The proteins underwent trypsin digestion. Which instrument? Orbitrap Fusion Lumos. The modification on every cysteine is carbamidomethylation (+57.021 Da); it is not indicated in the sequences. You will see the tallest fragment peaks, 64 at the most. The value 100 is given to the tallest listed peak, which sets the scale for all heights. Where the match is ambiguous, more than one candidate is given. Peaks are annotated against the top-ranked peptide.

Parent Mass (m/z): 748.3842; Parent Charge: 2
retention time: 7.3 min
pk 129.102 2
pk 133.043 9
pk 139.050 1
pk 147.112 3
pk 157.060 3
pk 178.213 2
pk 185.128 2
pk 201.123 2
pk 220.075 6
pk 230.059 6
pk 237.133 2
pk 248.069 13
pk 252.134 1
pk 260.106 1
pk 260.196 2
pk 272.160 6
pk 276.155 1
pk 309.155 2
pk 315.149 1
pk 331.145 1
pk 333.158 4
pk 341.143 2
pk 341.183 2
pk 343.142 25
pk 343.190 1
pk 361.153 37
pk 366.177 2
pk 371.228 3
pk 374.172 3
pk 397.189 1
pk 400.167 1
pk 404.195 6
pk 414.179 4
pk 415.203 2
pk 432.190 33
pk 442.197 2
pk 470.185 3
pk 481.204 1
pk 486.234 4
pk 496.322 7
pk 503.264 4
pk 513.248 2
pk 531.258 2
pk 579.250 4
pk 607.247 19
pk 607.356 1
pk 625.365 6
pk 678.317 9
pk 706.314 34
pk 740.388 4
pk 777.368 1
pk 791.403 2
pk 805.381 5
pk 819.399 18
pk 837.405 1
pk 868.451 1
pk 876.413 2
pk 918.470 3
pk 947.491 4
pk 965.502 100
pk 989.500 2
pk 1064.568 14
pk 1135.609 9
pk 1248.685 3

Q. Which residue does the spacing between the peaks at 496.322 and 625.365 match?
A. Peak-to-peak difference 129.043; matches glutamate (E), residue mass 129.043.

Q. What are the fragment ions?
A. 147.112 y1 +K, 260.196 y2 +I, 496.322 y4 +HV, 625.365 y5 +E, 740.388 y6 +D, 868.451 y7 +Q, 965.502 y8 +P, 1064.568 y9 +V, 1135.609 y10 +A, 1248.685 y11 +L, 248.069 b2 +CS, 361.153 b3 +L, 432.190 b4 +A, 531.258 b5 +V, 129.102 y1-H2O, 607.356 y5-H2O, 947.491 y8-H2O, 230.059 b2-H2O, 343.142 b3-H2O, 414.179 b4-H2O, 513.248 b5-H2O, 133.043 a1, 220.075 a2, 333.158 a3, 404.195 a4, 503.264 a5, 185.128 int LA, 201.123 int SL, 237.133 int HV, 272.160 int SLA, 341.143 int PQD, 366.177 int EHV, 371.228 int SLAV, 470.185 int PQDE, 481.204 int DEHV, 607.247 int PQDEH, 706.314 int PQDEHV

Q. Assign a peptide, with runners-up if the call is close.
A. CSLAVPQDEHVIK
Estimated confidence: almost certain